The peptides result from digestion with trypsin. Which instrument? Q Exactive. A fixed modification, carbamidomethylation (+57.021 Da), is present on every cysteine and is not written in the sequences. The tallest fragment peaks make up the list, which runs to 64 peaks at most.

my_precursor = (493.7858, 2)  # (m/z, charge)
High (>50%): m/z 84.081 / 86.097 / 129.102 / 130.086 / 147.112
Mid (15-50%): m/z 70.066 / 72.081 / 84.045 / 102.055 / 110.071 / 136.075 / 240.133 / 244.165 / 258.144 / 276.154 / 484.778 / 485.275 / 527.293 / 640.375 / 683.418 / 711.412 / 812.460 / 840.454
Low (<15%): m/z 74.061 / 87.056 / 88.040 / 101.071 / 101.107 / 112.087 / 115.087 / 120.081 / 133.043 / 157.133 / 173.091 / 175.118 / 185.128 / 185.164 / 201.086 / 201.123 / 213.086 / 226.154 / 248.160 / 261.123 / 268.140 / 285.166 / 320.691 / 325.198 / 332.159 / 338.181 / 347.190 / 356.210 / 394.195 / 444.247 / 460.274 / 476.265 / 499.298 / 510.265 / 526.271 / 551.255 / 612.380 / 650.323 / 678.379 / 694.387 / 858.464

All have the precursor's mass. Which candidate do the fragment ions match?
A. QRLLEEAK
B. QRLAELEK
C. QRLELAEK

Candidate C: QRLELAEK. b and y ions matched in the spectrum: 6 for A, 6 for B and 11 for C.

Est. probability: 99%
Peak identities:
147.11: y1
276.15: y2
347.19: y3
460.27: y4
285.17: b2
527.29: b4
640.38: b5
320.69: b5(2+)
711.41: b6
356.21: b6(2+)
840.45: b7
129.10: y1-18
130.09: y1-17
258.14: y2-18
268.14: b2-17
510.27: b4-17
694.39: b6-17
101.07: a1
499.30: a4
612.38: a5
683.42: a6
812.46: a7
484.78: precursor-18(2+)
485.28: precursor-17(2+)
157.13: int. LA-28
173.09: int. AE-28
185.13: int. LA
201.09: int. AE
84.05: E-18 immonium
84.08: K-17 immonium
86.10: L/I immonium
101.11: K immonium
102.06: E immonium
112.09: R-17 immonium